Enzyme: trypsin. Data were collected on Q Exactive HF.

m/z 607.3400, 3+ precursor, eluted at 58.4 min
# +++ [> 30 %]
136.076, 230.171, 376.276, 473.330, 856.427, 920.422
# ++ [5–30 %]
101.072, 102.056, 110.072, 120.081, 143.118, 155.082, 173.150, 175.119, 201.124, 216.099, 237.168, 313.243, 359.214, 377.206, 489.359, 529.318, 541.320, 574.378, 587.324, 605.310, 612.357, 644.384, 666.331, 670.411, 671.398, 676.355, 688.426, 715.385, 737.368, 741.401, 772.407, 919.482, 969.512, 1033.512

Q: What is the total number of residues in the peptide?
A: It contains 12 residues.

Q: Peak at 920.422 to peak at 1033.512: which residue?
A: The gap amounts to 113.090; the matching residue is leucine or isoleucine (L/I) at residue mass 113.084.

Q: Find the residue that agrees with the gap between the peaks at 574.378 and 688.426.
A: Observed difference: 114.048. Matching residue: asparagine (N). Residue mass: 114.043.

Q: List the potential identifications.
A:
1) [TMT6plex]-M[Oxidation]LDAEDIVNTPK[TMT6plex] | 0.99

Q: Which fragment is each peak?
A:
y1 376.28
y2 473.33
y2++ 237.17
y3 574.38
y4 688.43
b1 377.21
b4 676.36
b6 920.42
b7 1033.51
y4-H2O 670.41
y4-NH3 671.40
b3-CH4SO 541.32
b4-CH4SO 612.36
b5-CH4SO 741.40
b6-CH4SO 856.43
b7-CH4SO 969.51
imm(E) 102.06
intact tag 230.17

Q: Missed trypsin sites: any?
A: No, none.

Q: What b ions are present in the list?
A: b1, b4, b6 and b7.

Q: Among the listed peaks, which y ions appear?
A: y1, y2, y3 and y4.

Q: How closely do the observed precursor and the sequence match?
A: +9.8 ppm, based on a calculated m/z of 607.3340.